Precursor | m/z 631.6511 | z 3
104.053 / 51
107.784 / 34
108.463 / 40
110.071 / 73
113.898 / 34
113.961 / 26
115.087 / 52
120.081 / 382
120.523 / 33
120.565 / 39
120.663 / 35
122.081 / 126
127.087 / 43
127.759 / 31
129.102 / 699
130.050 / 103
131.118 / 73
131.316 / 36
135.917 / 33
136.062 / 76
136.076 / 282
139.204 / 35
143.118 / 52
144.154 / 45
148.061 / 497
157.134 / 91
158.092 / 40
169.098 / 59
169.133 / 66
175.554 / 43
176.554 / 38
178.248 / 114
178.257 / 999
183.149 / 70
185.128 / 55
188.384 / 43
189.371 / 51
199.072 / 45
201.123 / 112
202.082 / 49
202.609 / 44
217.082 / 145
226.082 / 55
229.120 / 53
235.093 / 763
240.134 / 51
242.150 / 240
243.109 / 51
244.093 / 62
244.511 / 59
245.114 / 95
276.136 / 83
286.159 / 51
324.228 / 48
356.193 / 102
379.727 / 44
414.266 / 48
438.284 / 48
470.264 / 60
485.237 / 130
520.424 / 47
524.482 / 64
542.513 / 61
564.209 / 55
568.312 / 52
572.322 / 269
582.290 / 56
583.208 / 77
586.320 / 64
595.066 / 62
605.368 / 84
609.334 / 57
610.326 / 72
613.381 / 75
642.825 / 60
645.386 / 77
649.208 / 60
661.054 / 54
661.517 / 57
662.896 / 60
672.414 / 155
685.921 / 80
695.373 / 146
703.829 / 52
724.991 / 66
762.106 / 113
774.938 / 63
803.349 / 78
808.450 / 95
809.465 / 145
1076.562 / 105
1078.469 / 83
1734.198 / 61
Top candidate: LQNEPILQYFQNAVSE, probability 99%
Chemical formula: C85H129N21O28
Calculated mass: 1891.9316 Da
From protein: U3 small nucleolar ribonucleoprotein protein MPP10 (MPHOSPH10, O00566)
Protein positions: 82-97
Precursor neutral mass: 1891.931 Da
Fragment matches: 120.081 [imm F] | 130.050 [y1-H2O] | 136.076 [imm Y] | 148.061 [y1] | 217.082 [y2-H2O] | 235.093 [y2] | 242.150 [b2] | 324.228 [int PIL] | 356.193 [b3] | 485.237 [b4] | 582.290 [b5] | 695.373 [b6] | 808.450 [b7]

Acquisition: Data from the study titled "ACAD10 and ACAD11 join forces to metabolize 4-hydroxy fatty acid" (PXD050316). The sample comes from Homo sapiens. Conditions of this sample: material: cell lysate affinity pull-down; extract: anti-HA pull-down. The peptides result from digestion with Glu-C. Fragmentation was carried out by HCD, with Orbitrap Fusion Lumos as the instrument.